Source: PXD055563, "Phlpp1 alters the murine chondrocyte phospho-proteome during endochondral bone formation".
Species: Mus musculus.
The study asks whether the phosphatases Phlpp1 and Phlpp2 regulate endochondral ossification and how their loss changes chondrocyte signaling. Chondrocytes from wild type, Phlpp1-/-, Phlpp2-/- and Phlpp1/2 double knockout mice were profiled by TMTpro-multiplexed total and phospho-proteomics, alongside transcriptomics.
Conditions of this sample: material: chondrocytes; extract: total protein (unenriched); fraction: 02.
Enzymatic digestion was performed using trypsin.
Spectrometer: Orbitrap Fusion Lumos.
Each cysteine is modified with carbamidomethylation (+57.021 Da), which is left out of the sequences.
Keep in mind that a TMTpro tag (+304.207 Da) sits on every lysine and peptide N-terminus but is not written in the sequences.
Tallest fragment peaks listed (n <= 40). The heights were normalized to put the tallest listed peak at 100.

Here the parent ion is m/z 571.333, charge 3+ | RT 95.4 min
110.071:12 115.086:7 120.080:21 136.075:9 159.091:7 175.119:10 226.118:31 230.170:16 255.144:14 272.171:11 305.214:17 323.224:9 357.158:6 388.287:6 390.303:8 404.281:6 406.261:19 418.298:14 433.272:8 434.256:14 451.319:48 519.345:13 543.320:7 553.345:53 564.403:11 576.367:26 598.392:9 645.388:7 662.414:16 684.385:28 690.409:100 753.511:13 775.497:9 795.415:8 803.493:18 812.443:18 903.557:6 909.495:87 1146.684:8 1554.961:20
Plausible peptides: {"TLGNIPQMPLAPR": "99%"}
PTMs: only the fixed ones; Formula: C70[13C]7H131N19[15N]2O20S; Calculated monoisotopic mass: 1710.9776 Da; Cleavages seen: 10 of 12; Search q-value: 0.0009; Protein: Fibronectin type III domain-containing protein 3B (Fndc3b, Q6NWW9); Protein's organism: Mus musculus; Measured neutral mass: 1710.977 Da; Residues the ladder does not order: P9-A11
Identified fragments:
ion	m/z
y1	175.119
PQ internal	226.118
y2-NH3	255.144
y2	272.171
cleaved tag	305.214
PQM internal	357.158
b1	406.261
b2	519.345
y5	553.345
b3	576.367
a4	662.414
y6	684.385
b4	690.409
a5	775.497
y7-NH3	795.415
b5	803.493
y7	812.443
y8	909.495